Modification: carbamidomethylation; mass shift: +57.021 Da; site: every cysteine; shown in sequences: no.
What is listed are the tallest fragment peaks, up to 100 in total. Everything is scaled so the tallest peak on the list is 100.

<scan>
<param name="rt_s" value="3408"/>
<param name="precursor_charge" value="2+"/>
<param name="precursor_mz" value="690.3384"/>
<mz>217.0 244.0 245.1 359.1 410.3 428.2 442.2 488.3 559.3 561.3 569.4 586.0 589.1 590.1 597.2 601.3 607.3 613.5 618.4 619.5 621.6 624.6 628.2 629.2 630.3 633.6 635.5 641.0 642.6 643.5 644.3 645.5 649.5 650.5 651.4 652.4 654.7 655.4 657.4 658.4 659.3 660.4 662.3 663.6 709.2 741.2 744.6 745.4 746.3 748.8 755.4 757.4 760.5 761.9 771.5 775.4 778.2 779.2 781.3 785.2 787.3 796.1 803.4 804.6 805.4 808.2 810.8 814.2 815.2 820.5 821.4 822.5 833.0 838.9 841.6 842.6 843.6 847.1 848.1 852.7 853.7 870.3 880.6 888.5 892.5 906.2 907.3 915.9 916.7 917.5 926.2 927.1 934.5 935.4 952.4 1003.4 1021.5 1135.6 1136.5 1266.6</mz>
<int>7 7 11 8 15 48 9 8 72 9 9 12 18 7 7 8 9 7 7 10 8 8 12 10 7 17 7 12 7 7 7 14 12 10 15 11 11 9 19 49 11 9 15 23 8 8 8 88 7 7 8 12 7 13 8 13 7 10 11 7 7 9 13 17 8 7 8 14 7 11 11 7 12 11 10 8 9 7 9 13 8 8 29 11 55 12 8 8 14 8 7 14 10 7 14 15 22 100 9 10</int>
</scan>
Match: IMNT[Formyl]FSVMPSPK (confidence 0.90)
PTMs: formylation on T4 | Chemical formula: C61H98N14O18S2 | Calculated mass: 1378.6625 Da | Stretches of unproven order: P9-S10, P11-K12
Peak identities: [(244.0, "y2"), (428.2, "y4"), (559.3, "y5"), (658.4, "y6"), (745.4, "y7"), (892.5, "y8"), (1021.5, "y9"), (1135.6, "y10"), (1266.6, "y11"), (245.1, "b2"), (359.1, "b3"), (488.3, "b4"), (821.4, "b7"), (952.4, "b8"), (410.3, "y4-H2O"), (803.4, "b7-H2O"), (934.5, "b8-H2O"), (607.3, "a5"), (659.3, "y6 13C"), (746.3, "y7 13C"), (822.5, "b7 13C")]

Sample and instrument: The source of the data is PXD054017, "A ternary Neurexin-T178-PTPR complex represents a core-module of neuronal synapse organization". Species listed for the study: Mus musculus and Rattus norvegicus. Recorded for this sample: material: brain membrane fraction; genotype: NRX3 knockout; treatment: affinity purification with anti-NRX3; method: Orbitrap Elite, CID top10. enzyme=trypsin. The spectra were recorded with CID fragmentation. Fragment m/z values are accurate only to about 0.5.